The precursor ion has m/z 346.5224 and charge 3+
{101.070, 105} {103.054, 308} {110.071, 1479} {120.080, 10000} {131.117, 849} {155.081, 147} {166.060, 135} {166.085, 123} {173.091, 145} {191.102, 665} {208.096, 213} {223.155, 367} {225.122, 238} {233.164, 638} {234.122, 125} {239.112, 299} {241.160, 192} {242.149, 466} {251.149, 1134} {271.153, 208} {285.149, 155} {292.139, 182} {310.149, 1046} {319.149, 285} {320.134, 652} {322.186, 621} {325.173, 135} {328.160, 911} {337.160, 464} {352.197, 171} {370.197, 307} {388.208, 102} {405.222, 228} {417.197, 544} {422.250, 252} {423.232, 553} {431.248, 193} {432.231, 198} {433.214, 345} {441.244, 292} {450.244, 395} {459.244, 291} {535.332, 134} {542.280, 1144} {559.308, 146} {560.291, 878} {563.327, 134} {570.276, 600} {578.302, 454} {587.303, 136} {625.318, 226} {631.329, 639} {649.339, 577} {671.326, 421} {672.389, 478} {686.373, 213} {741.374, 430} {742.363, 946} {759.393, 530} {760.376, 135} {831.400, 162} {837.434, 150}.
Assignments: y2 +TA = 191.10 | y3 +H = 328.16 | y4 +L = 441.24 | y5 +H = 578.30 | y6 +A = 649.34 | y6++ = 325.17 | y2-H2O = 173.09 | y3-H2O = 310.15 | y4-H2O = 423.23 | y5-H2O = 560.29 | y6-H2O = 631.33 | y7-H2O = 759.39 | y7-NH3 = 760.38 | a2 = 233.16 | int(HL-CO) = 223.16 | int(HT) = 239.11 | int(LQ) = 242.15 | int(HL) = 251.15 | int(AHL) = 322.19 | int(QAH) = 337.16 | int(LHT) = 352.20 | int(HLH) = 388.21 | int(LQAH) = 450.24 | int(AHLH) = 459.24 | Q immonium = 101.07 | H immonium = 110.07 | F immonium = 120.08
ID: FLQAHLHTA
Confidence: 99%
Elemental formula: C48H72N14O12
Calculated monoisotopic mass: 1036.5454 Da
Explained intensity: 68%
Cleavages seen: 5 of 8
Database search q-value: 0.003
Protein match: E3 ubiquitin-protein ligase RNF213 (RNF213, Q63HN8)
Protein positions: 3299-3307
Observed mass: 1036.545 Da

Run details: Sample conditions: organism: Homo sapiens infected with Mycobacterium bovis BCG; strain: THP-1; material: macrophage-like cells (PMA-differentiated); treatment: infection with BCG-GFP; extract: HLA class I-bound peptides (W6/32 immunoprecipitation); fraction: pooled even HPLC fractions. The samples were not digested with a protease. The mass spectrometer used for acquisition was Orbitrap Fusion Lumos.